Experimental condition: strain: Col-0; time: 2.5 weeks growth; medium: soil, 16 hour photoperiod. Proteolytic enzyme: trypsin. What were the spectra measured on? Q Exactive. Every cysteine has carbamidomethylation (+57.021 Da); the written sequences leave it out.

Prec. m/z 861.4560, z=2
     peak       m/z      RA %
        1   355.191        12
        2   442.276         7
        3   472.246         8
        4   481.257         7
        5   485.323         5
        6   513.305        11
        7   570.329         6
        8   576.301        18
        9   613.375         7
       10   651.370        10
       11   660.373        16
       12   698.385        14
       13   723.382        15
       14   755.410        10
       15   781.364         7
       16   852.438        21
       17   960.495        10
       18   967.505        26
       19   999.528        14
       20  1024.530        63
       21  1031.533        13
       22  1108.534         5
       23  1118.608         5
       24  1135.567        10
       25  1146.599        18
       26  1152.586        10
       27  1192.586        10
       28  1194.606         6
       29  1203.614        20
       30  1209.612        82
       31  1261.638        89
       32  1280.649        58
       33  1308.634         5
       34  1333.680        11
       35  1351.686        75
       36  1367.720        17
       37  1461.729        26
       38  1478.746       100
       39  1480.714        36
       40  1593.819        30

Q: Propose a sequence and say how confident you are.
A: KLEAAGQGPFFGFQPK (confidence 99%)

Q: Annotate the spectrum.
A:
* 723.382 = y6
* 967.505 = y8
* 1024.530 = y9
* 1152.586 = y10
* 1209.612 = y11
* 1280.649 = y12
* 1351.686 = y13
* 1480.714 = y14
* 1593.819 = y15
* 513.305 = b5
* 570.329 = b6
* 698.385 = b7
* 755.410 = b8
* 999.528 = b10
* 1146.599 = b11
* 1203.614 = b12
* 1478.746 = b14
* 1135.567 = y10-NH3
* 1192.586 = y11-NH3
* 1333.680 = b13-NH3
* 1461.729 = b14-NH3
* 1118.608 = a11

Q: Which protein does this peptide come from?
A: Light-harvesting complex-like protein OHP2, chloroplastic (OHP2, Q9FEC1), residues 113 to 128.

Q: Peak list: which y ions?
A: y6, y8, y9, y10, y11, y12, y13, y14 and y15.

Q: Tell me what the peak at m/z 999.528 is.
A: The identity of the m/z 999.528 peak is b10: the first 10 residues (KLEAAGQGPF), charge 1+.

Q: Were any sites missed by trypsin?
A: 1 skipped, after K1.